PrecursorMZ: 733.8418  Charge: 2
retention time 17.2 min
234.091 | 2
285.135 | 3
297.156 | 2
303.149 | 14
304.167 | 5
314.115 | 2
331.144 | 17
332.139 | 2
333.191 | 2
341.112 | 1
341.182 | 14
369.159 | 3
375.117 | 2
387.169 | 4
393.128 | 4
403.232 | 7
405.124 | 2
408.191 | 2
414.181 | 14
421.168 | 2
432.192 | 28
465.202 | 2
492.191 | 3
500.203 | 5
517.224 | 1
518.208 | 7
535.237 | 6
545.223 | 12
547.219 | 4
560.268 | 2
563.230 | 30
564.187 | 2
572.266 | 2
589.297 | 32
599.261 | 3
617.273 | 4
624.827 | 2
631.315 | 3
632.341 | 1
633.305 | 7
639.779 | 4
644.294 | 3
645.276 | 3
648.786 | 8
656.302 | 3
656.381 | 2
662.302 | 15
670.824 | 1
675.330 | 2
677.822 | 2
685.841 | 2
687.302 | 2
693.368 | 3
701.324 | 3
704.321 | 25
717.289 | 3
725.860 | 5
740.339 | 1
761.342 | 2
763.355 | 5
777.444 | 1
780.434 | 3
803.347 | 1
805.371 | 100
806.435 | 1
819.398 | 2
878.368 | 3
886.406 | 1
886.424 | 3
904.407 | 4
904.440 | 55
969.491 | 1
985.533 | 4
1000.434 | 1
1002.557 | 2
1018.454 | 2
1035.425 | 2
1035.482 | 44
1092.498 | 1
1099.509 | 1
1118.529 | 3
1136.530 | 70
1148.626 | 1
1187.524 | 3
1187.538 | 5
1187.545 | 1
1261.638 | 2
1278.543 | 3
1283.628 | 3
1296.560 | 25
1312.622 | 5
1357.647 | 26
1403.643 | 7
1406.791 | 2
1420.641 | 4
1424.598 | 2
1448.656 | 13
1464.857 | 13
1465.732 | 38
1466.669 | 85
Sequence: [+57.0215]-LC[+57.0215]TMVTDGEVER 80%
Assigned peaks: 304.167 = y(2)+, 403.232 = y(3)+, 589.297 = y(5)+, 704.321 = y(6)+, 805.371 = y(7)+, 904.440 = y(8)+, 1035.482 = y(9)+, 1136.530 = y(10)+, 1296.560 = y(11)+, 648.786 = y(11)++, 331.144 = b(2)+, 432.192 = b(3)+, 563.230 = b(4)+, 662.302 = b(5)+, 763.355 = b(6)+, 878.368 = b(7)+, 572.266 = y(5)-NH3+, 687.302 = y(6)-NH3+, 886.424 = y(8)-H2O+, 1018.454 = y(9)-NH3+, 1118.529 = y(10)-H2O+, 1278.543 = y(11)-H2O+, 639.779 = y(11)-H2O++, 414.181 = b(3)-H2O+, 545.223 = b(4)-H2O+, 644.294 = b(5)-H2O+, 303.149 = a(2)+, 535.237 = a(4)+, 1466.669 = parent+, 375.117 = int C[+57.0215]TM-H2O, 393.128 = int C[+57.0215]TM

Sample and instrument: enzyme=trypsin. Instrument used: timsTOF Pro.